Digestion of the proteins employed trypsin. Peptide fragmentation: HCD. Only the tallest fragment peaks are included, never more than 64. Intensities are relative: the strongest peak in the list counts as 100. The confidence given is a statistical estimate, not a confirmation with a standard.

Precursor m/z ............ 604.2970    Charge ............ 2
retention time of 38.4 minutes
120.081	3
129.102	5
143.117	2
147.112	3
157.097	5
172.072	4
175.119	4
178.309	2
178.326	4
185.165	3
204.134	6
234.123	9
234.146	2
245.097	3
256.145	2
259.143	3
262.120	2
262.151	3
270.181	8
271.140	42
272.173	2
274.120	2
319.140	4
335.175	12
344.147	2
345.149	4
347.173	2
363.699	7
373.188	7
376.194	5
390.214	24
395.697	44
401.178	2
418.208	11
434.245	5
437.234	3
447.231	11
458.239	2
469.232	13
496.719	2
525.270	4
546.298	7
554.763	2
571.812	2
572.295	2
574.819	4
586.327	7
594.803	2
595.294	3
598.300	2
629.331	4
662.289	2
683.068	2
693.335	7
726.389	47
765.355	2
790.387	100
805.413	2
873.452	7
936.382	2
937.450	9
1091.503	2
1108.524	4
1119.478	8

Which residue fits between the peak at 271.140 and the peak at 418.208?
Observed difference: 147.068. Matching residue: phenylalanine (F). Residue mass: 147.068.

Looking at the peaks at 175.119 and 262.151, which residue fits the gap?
The step is 87.032; serine (S) has residue mass 87.032 and matches it.

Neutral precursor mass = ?
Result 1206.579 Da; calc: (m/z − 1.00728) × 2.

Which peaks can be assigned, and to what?
175.119 (y1) | 262.151 (y2) | 376.194 (y3) | 447.231 (y4) | 546.298 (y5) | 693.335 (y6) | 347.173 (y6 2+) | 790.387 (y7) | 395.697 (y7 2+) | 937.450 (y8) | 469.232 (y8 2+) | 1108.524 (y10) | 554.763 (y10 2+) | 157.097 (b2) | 271.140 (b3) | 418.208 (b4) | 629.331 (y6-CH4SO) | 726.389 (y7-CH4SO) | 363.699 (y7-CH4SO 2+) | 873.452 (y8-CH4SO) | 437.234 (y8-CH4SO 2+) | 1091.503 (y10-NH3) | 401.178 (b4-NH3) | 598.300 (b6-CH4SO) | 129.102 (a2) | 390.214 (a4) | 572.295 (p-CH4SO 2+) | 595.294 (p-H2O 2+) | 172.072 (internal-GN) | 234.123 (internal-NF-CO) | 245.097 (internal-PM[Oxidation]) | 262.120 (internal-NF) | 319.140 (internal-GNF) | 120.081 (imm F)

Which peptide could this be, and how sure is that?
VGNFPM[Oxidation]VANSR (secure, 99%)

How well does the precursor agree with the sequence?
The m/z calculates to 604.2980, so the error is -1.7 ppm.

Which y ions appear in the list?
y1, y2, y3, y4, y5, y6, y7, y8 and y10.